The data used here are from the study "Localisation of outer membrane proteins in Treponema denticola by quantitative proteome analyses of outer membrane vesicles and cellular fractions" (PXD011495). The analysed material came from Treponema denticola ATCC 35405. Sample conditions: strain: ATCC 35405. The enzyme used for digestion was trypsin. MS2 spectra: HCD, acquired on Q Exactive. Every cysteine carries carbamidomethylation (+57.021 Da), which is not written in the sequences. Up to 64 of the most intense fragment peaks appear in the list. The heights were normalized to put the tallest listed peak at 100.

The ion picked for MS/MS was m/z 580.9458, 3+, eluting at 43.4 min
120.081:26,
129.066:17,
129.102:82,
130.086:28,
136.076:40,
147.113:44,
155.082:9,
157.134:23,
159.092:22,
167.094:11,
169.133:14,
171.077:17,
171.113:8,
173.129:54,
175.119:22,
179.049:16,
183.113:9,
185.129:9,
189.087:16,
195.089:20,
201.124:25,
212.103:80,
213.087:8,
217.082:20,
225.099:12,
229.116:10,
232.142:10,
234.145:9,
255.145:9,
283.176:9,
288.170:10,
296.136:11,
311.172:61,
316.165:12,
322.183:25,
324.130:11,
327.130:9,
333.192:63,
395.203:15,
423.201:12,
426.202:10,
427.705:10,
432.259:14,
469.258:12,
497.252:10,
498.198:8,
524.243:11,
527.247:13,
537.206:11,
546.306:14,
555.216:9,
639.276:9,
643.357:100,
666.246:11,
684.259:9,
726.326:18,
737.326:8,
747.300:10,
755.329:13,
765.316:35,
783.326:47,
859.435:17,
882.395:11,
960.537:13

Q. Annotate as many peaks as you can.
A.
- y(1) +K, 147.11
- y(2) +W, 333.19
- y(3) +V, 432.26
- y(4) +N, 546.31
- y(5) +P, 643.36
- y(5)++, 322.18
- y(7) +TD, 859.44
- b(2) +VE, 229.12
- b(4) +GH, 423.20
- b(4)++, 212.10
- b(5) +T, 524.24
- b(6) +D, 639.28
- b(8) +SG, 783.33
- b(9) +V, 882.40
- y(1)-H2O, 129.10
- y(1)-NH3, 130.09
- y(2)-NH3, 316.17
- b(8)-H2O, 765.32
- a(2), 201.12
- a(4), 395.20
- a(8), 755.33
- int GH-CO, 167.09
- int TD-CO, 189.09
- int GH, 195.09
- int DP, 213.09
- int TD, 217.08
- int GHT, 296.14
- int PNV, 311.17
- int EGH, 324.13
- int DPN, 327.13
- int DPNV, 426.20
- int PNVW, 497.25
- imm(W), 159.09

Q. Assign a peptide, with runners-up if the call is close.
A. VEGHTDSGVTDPNVWK, 99%